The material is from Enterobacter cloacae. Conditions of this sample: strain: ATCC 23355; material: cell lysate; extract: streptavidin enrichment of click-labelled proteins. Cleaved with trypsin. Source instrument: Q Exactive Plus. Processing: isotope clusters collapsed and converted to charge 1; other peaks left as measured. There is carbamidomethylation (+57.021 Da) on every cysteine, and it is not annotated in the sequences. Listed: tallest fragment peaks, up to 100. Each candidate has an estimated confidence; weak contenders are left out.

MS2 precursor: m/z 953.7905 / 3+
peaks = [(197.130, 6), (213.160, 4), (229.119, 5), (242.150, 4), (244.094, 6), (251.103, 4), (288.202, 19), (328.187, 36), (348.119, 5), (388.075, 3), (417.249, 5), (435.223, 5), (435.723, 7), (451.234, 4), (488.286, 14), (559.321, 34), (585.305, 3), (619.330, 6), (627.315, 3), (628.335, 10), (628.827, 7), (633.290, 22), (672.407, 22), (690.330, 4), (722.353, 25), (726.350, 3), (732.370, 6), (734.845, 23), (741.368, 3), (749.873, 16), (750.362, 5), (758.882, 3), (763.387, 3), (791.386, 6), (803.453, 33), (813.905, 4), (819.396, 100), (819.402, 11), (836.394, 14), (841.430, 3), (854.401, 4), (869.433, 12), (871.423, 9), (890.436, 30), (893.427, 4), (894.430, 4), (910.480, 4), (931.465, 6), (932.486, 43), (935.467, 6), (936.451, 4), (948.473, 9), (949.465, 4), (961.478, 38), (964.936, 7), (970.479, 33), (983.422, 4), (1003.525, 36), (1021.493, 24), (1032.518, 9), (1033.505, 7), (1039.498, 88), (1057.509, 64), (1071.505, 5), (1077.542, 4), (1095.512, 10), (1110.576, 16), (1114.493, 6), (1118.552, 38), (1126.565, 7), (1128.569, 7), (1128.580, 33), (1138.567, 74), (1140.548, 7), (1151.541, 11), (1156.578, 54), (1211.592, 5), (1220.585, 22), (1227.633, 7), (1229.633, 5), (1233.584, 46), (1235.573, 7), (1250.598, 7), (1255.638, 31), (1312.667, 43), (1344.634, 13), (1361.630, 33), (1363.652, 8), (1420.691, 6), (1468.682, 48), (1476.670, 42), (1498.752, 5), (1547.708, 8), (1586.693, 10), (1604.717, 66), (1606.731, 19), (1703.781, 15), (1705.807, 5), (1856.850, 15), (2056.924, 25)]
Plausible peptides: {"ALDREHFTSVVGADQDDAEMLAAELR": "99%"}
PTMs: none
Chemical formula: C120H191N35O44S
Theoretical neutral mass: 2858.3505 Da
Error: -0.3 ppm
Residues the ladder does not order: A1-E5, L25-R26
Ion assignments: 229.12: int. LD; 244.09: int. DQ; 288.20: y2; 328.19: y6-NH3^2+; 417.25: y3; 435.22: b7^2+; 488.29: y4; 559.32: y5; 585.31: b5; 619.33: b11-H2O^2+; 628.34: b11^2+; 672.41: y6; 722.35: b6; 741.37: b14-NH3^2+; 749.87: b14^2+; 803.45: y7; 813.91: b15^2+; 841.43: a7; 869.43: b7; 871.42: b16^2+; 893.43: y17-NH3^2+; 932.49: y8; 936.45: y18-H2O^2+; 970.48: b8; 1003.53: y9; 1039.50: b9-H2O; 1057.51: b9; 1118.55: y10; 1128.58: a10; 1138.57: b10-H2O; 1156.58: b10; 1233.58: y11; 1255.64: b11; 1312.67: b12; 1344.63: y12-NH3; 1361.63: y12; 1476.67: y13; 1498.75: b14; 1547.71: y14; 1586.69: y15-H2O; 1604.72: y15; 1703.78: y16; 1856.85: b17; 2056.92: b19